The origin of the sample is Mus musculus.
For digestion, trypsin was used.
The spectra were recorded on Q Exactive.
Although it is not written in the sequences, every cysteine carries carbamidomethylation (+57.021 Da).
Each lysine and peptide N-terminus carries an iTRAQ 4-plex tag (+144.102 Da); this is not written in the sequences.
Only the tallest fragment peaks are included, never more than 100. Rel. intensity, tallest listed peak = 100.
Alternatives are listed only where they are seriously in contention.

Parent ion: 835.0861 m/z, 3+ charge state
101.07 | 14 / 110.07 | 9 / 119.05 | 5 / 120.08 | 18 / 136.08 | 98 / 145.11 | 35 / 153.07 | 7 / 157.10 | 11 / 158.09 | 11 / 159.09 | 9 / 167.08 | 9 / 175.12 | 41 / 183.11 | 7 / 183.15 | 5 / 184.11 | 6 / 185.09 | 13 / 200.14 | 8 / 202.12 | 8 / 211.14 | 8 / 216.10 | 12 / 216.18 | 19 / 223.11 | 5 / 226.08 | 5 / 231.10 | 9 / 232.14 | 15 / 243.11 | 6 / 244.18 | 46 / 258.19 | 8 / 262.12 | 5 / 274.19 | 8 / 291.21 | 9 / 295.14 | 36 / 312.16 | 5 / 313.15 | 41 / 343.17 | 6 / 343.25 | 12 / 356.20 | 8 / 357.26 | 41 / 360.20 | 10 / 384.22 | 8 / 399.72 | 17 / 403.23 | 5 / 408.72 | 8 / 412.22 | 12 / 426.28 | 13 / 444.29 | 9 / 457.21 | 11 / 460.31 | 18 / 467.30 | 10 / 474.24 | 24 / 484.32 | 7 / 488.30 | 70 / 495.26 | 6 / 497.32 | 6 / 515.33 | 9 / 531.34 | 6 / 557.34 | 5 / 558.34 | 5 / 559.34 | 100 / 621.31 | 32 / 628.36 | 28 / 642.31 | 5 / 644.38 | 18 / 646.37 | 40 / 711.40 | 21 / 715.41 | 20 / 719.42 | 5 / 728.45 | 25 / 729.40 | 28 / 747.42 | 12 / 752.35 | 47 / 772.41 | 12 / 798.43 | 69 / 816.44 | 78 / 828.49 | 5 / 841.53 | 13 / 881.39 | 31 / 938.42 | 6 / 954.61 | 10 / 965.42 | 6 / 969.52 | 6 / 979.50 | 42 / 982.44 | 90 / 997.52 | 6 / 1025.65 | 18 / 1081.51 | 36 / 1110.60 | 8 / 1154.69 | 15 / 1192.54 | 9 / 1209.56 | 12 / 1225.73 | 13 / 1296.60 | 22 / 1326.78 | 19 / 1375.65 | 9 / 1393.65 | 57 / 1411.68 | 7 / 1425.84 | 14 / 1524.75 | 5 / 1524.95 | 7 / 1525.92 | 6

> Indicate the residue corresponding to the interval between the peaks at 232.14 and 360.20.
Gap: 128.06 | Match: glutamine (Q) | Residue mass: 128.06

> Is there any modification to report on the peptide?
None to report.

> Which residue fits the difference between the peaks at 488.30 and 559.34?
That is a gap of 71.04, so it matches alanine (A) (residue mass 71.04).

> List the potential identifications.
{"VLMASTSYLPSQVTEMFNQGR": "confident, 99%"}

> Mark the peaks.
101.07 Q immonium, 120.08 F immonium, 136.08 Y immonium, 145.11 cleaved tag, 157.10 internal PS-CO, 158.09 y1-NH3, 167.08 internal PS-H2O, 175.12 y1, 183.15 internal LP-CO, 185.09 internal PS, 211.14 internal LP, 216.10 internal SQ, 216.18 a1, 231.10 internal TE, 232.14 y2, 243.11 internal NQ, 244.18 b1, 262.12 internal FN, 295.14 internal PSQ-H2O, 313.15 internal PSQ, 343.17 y3-NH3, 357.26 b2, 360.20 y3, 412.22 internal PSQV, 457.21 y4-NH3, 460.31 a3, 474.24 y4, 488.30 b3, 531.34 a4, 559.34 b4, 621.31 y5, 628.36 b5-H2O, 642.31 internal PSQVTE, 646.37 b5, 719.42 a6, 729.40 b6-H2O, 747.42 b6, 752.35 y6, 816.44 b7-H2O, 881.39 y7, 965.42 y8-NH3, 969.52 a8, 979.50 b8-H2O, 982.44 y8, 997.52 b8, 1081.51 y9, 1110.60 b9, 1192.54 y10-NH3, 1209.56 y10, 1296.60 y11, 1375.65 y12-H2O, 1393.65 y12